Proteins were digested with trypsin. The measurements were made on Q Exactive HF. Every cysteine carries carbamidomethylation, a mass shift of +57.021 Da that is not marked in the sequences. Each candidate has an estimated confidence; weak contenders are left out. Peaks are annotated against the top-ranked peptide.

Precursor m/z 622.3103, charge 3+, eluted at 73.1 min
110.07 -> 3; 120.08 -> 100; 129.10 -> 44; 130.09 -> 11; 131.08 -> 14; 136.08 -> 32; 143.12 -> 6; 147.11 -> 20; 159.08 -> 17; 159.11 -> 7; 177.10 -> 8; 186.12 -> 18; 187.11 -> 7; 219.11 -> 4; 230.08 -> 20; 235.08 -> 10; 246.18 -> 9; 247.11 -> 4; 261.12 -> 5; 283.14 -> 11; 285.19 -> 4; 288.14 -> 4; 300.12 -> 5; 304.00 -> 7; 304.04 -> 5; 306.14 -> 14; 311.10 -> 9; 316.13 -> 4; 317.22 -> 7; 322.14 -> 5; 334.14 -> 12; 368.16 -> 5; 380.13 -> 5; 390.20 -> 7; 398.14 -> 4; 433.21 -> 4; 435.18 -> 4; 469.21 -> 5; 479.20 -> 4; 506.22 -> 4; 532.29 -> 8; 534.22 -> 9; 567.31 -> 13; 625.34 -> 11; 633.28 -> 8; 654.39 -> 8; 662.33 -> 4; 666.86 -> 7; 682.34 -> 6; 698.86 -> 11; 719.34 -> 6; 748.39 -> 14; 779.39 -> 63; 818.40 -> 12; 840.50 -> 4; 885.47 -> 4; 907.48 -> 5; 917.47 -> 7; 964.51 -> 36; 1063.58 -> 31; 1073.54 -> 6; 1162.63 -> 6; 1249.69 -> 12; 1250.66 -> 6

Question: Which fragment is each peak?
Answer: Imm-F at 120.08 | y1-H2O at 129.10 | y1-NH3 at 130.09 | a2 at 131.08 | Imm-Y at 136.08 | y1 at 147.11 | b2 at 159.08 | y3^2+ at 159.11 | int GK at 186.12 | int SV at 187.11 | int M[+15.9949]S at 235.08 | y2 at 246.18 | int VGK at 285.19 | b3-H2O at 288.14 | int PDS at 300.12 | b3 at 306.14 | int YM[+15.9949] at 311.10 | int M[+15.9949]SV-H2O at 316.13 | y3 at 317.22 | int SYA at 322.14 | int M[+15.9949]SV at 334.14 | int GFY at 368.16 | int YM[+15.9949]S-H2O at 380.13 | y7^2+ at 390.20 | int YM[+15.9949]S at 398.14 | int M[+15.9949]SVV at 433.21 | b4 at 469.21 | y10^2+ at 532.29 | int PDSYA at 534.22 | y5 at 567.31 | y12^2+ at 625.34 | int PDSYAV at 633.28 | y13-CH4SO^2+ at 666.86 | y6 at 682.34 | y13^2+ at 698.86 | y7 at 779.39 | y8 at 907.48 | y9 at 964.51 | y10 at 1063.58 | y11 at 1162.63 | y12 at 1249.69

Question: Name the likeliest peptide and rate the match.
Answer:
#1 TGFYM[+15.9949]SVVGKPDSYAVK - 99%

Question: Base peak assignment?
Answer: The ion at m/z 120.08 is Imm-F, corresponding to the immonium ion of phenylalanine.